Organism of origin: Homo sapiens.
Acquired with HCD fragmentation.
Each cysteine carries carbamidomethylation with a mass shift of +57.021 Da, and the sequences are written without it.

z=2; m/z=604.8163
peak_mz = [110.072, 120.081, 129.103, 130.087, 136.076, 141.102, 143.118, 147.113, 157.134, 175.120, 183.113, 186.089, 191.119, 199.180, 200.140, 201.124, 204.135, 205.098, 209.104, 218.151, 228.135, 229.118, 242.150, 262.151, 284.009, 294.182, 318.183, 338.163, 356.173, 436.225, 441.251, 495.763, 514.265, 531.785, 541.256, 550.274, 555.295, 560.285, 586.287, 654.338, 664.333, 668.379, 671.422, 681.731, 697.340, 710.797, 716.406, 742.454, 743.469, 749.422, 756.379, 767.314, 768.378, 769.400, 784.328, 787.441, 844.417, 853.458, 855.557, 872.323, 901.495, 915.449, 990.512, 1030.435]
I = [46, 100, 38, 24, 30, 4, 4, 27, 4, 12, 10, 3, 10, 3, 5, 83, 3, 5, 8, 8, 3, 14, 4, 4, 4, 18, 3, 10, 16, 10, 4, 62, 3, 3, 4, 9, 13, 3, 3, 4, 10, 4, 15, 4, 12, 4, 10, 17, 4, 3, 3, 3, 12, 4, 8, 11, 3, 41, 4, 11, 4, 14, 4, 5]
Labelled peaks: imm H (110.072) | imm F (120.081) | y1-H2O (129.103) | y1-NH3 (130.087) | y1 (147.113) | internal-GQ (186.089) | a2 (191.119) | internal-IN-CO (200.140) | internal-AH (209.104) | internal-IN (228.135) | internal-QI (242.150) | y2 (294.182) | b3-H2O (338.163) | b3 (356.173) | y3 (441.251) | y8²⁺ (495.763) | b5 (541.256) | y4 (555.295) | b6 (654.338) | y5 (668.379) | b7 (768.378) | y7 (853.458) | b8 (915.449) | y8 (990.512)
Putative peptide: FAHGQINFFK
How sure: high
Modifications: none
Elemental formula: C59H81N15O13
Theoretical neutral mass: 1207.6138 Da
Precursor error: +3.5 ppm
Explained intensity: 57%
From protein: DCC-interacting protein 13-beta (APPL2, Q8NEU8)
Protein's organism: Homo sapiens
Stretches of unproven order: F1-A2, G4-Q5